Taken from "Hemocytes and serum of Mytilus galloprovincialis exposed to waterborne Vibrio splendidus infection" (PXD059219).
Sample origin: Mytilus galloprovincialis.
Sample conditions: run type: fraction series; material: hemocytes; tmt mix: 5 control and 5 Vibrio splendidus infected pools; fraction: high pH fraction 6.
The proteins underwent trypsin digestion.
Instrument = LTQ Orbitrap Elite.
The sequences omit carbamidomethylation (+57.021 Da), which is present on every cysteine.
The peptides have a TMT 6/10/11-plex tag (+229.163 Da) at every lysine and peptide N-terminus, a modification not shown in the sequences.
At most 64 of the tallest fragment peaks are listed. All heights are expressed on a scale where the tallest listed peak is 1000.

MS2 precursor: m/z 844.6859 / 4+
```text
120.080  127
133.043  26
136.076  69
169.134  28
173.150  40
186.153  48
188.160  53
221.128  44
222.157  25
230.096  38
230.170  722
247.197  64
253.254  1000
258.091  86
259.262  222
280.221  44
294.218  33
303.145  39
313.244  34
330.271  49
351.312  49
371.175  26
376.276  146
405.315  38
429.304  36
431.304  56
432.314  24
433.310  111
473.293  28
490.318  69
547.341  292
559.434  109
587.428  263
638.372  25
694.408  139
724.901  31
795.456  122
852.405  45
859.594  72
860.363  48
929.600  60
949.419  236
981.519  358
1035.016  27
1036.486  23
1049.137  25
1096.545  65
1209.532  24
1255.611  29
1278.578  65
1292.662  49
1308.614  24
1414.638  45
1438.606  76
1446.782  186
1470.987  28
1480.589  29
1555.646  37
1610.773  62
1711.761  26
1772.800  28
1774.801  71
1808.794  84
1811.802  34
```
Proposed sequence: KPCICTLDYRPVCGTN(+0.98)GETFGNK (0.99)
PTMs: deamidation on N16; Formula: C137[13C]12H238N35[15N]3O44S3; Precursor error: +3.4 ppm; Backbone bonds with an ion: 11 of 22; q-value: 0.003; Organism: Mytilus galloprovincialis; Measured neutral mass: 3374.714 Da
Peaks accounted for: 376.276 is y_1 +K, 490.318 is y_2 +N, 547.341 is y_3 +G, 694.408 is y_4 +F, 795.456 is y_5 +T, 981.519 is y_7 +GE, 1096.545 is y_8 +N(+0.98), 1414.638 is y_11 +CGT, 1610.773 is y_13 +PV, 587.428 is b_1 +K, 294.218 is b_1(2+), 1446.782 is b_8, 473.293 is y_2-NH3, 559.434 is a_1, 371.175 is int PCI, 120.080 is immonium F, 133.043 is immonium C(cam), 136.076 is immonium Y, 230.170 is cleaved tag